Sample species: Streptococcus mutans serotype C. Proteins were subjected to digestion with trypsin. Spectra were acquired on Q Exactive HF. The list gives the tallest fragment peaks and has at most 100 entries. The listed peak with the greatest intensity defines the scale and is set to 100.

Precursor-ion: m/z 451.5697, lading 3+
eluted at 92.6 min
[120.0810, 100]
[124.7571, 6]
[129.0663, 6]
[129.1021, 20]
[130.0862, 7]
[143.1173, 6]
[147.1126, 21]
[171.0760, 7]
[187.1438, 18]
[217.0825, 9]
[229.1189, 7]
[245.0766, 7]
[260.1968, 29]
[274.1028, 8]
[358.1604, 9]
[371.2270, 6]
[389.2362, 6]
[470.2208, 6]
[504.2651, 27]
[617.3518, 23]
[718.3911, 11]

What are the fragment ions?
m/z 120.0810: immonium F
m/z 260.1968: y_2
m/z 504.2651: y_4
m/z 617.3518: y_5
m/z 147.1126: y_1
m/z 129.1021: y_1-H2O
m/z 718.3911: y_6
m/z 358.1604: int. LDE
m/z 217.0825: b_2
m/z 274.1028: b_3
m/z 130.0862: y_1-NH3
m/z 245.0766: int. DE
m/z 229.1189: int. LD
m/z 470.2208: b_5-H2O
m/z 389.2362: y_3
m/z 371.2270: y_3-H2O

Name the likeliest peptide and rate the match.
#1 TDGLTFTLDELK	99%

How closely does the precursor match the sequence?
The deviation from the calculated m/z of 451.5696 is +0.1 ppm.

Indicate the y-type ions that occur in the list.
y1, y2, y3, y4, y5 and y6.

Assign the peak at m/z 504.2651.
m/z 504.2651, ion y_4, the last 4 residues (DELK), charge 1+.